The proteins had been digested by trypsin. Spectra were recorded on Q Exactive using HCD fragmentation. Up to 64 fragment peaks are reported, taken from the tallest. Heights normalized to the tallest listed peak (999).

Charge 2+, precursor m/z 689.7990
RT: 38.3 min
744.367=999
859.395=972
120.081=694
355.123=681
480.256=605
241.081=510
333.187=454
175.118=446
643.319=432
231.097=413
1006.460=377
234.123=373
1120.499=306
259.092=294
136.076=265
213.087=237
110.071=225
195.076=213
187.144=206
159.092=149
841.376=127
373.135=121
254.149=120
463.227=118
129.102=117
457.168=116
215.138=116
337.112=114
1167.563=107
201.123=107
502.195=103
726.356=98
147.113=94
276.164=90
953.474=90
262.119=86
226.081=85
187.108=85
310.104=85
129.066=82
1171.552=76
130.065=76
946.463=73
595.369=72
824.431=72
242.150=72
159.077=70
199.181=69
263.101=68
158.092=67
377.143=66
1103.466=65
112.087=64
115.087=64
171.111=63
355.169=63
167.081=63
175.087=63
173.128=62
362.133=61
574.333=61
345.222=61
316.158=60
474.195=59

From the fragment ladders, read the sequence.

The precursor, m/z 689.7990 with charge state 2+, has neutral mass 1377.583 Da.

Take water plus a proton (19.018) as the start and read the y series from the C-terminus:
y1 175.118: +156.100 = R
y2 276.164: +101.046 = T
y3 333.187: +57.023 = G
y4 480.256: +147.069 = F
y5 643.319: +163.063 = Y
y6 744.367: +101.048 = T
y7 859.395: +115.028 = D
y8 1006.460: +147.065 = F
y9 1120.499: +114.039 = N
From the last y ion to the intact peptide (MH+): 258.09 = perhaps E + E

Take a proton (1.007) as the start and read the b series from the N-terminus:
b2 259.092: +258.085 = perhaps E + E
b3 373.135: +114.043 = N

What the steps support is [258.085]NFDTYFGTR; they leave the rest open.

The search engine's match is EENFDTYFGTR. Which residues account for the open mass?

- EE: calculated 258.085, observed 258.085
The whole peptide comes to 1377.584 Da, against 1377.583 measured.

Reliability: 99%
Fragment matches:
744.37: y6
859.40: y7
120.08: imm. F
355.12: b3-18
480.26: y4
241.08: b2-18
333.19: y3
175.12: y1
643.32: y5
231.10: a2
1006.46: y8
234.12: internal NF-28
1120.50: y9
259.09: b2
136.08: imm. Y
841.38: y7-18
373.14: b3
463.23: y4-17
502.20: b4-18
726.36: y6-18
276.16: y2
262.12: internal NF
159.08: internal GT
263.10: internal FD
158.09: y1-17
377.14: internal NFD
112.09: imm. R-17
316.16: y3-17